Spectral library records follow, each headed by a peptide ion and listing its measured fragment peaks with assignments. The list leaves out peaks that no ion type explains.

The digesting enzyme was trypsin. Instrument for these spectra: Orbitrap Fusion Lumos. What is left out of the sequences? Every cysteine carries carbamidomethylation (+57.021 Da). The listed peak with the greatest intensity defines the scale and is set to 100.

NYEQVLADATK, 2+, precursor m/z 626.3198
> 129.10; 59 [y1-18]
> 130.09; 21 [y1-17]
> 136.08; 92 [Imm-Y]
> 147.11; 39 [y1]
> 157.13; 8 [internal-LA-28]
> 185.13; 8 [internal-LA]
> 185.16; 17 [internal-VL-28]
> 200.14; 8 [internal-QV-28]
> 213.16; 9 [internal-VL]
> 228.13; 9 [internal-QV]
> 240.10; 12 [internal-EQ-18]
> 248.16; 11 [y2]
> 250.12; 100 [a2]
> 258.11; 17 [internal-EQ]
> 261.09; 17 [b2-17]
> 265.12; 11 [internal-YE-28]
> 278.11; 38 [b2]
> 293.11; 8 [internal-YE]
> 319.20; 20 [y3]
> 407.16; 23 [b3]
> 414.23; 8 [y8-18(2+)]
> 434.22; 23 [y4]
> 505.26; 37 [y5]
> 618.34; 53 [y6]
> 717.41; 46 [y7]
> 828.44; 30 [y8-17]
> 845.47; 36 [y8]
> 956.50; 17 [y9-18]
> 974.51; 66 [y9]
Confidence in the match: very likely, 90%

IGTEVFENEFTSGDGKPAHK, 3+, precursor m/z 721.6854
> 171.11; 50 [b2]
> 244.16; 30 [a3]
> 270.11; 46 [internal-GTE-18]
> 284.17; 29 [y2]
> 288.12; 32 [internal-GTE]
> 319.20; 47 [y6(2+)]
> 452.26; 100 [y4]
> 520.21; 23 [internal-FENE]
> 637.37; 48 [y6]
> 809.43; 46 [y8]
> 832.39; 75 [y15(2+)]
> 881.93; 36 [y16(2+)]
> 896.45; 89 [y9]
> 997.50; 99 [y10]
> 1016.46; 32 [y19-18(2+)]
> 1025.47; 26 [y19(2+)]
> 1144.57; 56 [y11]
> 1387.65; 29 [y13]
Confidence in the match: near certain, 99%

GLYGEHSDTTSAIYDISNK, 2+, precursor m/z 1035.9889
> 261.16; 54 [y2]
> 348.19; 100 [y3]
> 461.27; 45 [y4]
> 576.31; 25 [y5]
> 657.30; 41 [b6]
> 739.37; 42 [y6]
> 859.35; 20 [b8]
> 960.40; 26 [b9]
> 1043.44; 21 [b10-18]
> 1061.46; 23 [b10]
> 1130.49; 26 [b11-18]
> 1191.53; 37 [a12]
> 1201.51; 73 [b12-18]
> 1212.61; 18 [y11]
> 1219.53; 84 [b12]
> 1332.61; 61 [b13]
> 1396.65; 26 [y13-18]
> 1414.68; 48 [y13]
> 1610.72; 62 [b15]
Confidence in the match: near certain, 99%

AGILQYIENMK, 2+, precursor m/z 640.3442
> 129.10; 43 [y1-18]
> 130.09; 21 [y1-17]
> 136.08; 37 [Imm-Y]
> 147.11; 37 [y1]
> 214.16; 12 [a3]
> 242.15; 100 [b3]
> 278.15; 12 [y2]
> 327.24; 13 [a4]
> 355.24; 13 [b4]
> 375.17; 11 [y3-17]
> 392.20; 25 [y3]
> 405.21; 20 [internal-LQY]
> 454.22; 12 [y7-18(2+)]
> 521.24; 38 [y4]
> 629.34; 12 [b6-17]
> 634.33; 45 [y5]
> 797.39; 93 [y6]
> 907.44; 16 [y7-18]
> 908.43; 50 [y7-17]
> 925.45; 53 [y7]
> 1038.53; 48 [y8]
Confidence in the match: very likely, 90%

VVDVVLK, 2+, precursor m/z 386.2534
> 86.10; 100 [Imm-L/I]
> 129.10; 47 [y1-18]
> 130.09; 20 [y1-17]
> 147.11; 40 [y1]
> 171.15; 55 [a2]
> 199.14; 12 [b2]
> 242.19; 5 [y2-18]
> 260.20; 35 [y2]
> 314.17; 47 [b3]
> 359.26; 8 [y3]
> 413.24; 7 [b4]
> 427.26; 4 [internal-DVVL]
> 458.33; 5 [y4]
> 573.36; 23 [y5]
> 672.43; 11 [y6]
Confidence in the match: near certain, 99%

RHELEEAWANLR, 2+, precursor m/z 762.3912
> 157.11; 25 [y1-18]
> 158.09; 8 [y1-17]
> 159.09; 20 [Imm-W]
> 175.12; 50 [y1]
> 200.14; 13 [internal-NL-28]
> 228.13; 15 [internal-NL]
> 267.11; 8 [internal-HE]
> 271.18; 9 [y2-17]
> 277.14; 12 [b2-17]
> 288.20; 7 [y2]
> 294.17; 7 [b2]
> 385.22; 5 [y3-17]
> 406.18; 6 [b3-17]
> 423.21; 8 [b3]
> 433.21; 8 [b7(2+)]
> 526.25; 7 [b8(2+)]
> 561.77; 7 [b9(2+)]
> 659.37; 6 [y5]
> 665.33; 11 [b5]
> 684.34; 11 [y11(2+)]
> 730.40; 19 [y6]
> 753.38; 10 [precursor-18(2+)]
> 753.88; 94 [precursor-17(2+)]
> 754.38; 100 [precursor-17(2+) isotope]
> 794.38; 16 [b6]
> 848.39; 7 [b7-17]
> 859.44; 15 [y7]
> 865.42; 24 [b7]
> 988.48; 12 [y8]
> 1023.50; 10 [a8]
> 1051.49; 14 [b8]
> 1094.54; 6 [a9]
> 1101.57; 25 [y9]
> 1122.53; 13 [b9]
> 1219.56; 6 [b10-17]
> 1230.61; 30 [y10]
> 1236.58; 17 [b10]
> 1321.66; 12 [a11]
> 1349.64; 6 [b11]
> 1350.65; 8 [y11-17]
> 1367.67; 37 [y11]
Confidence in the match: near certain, 99%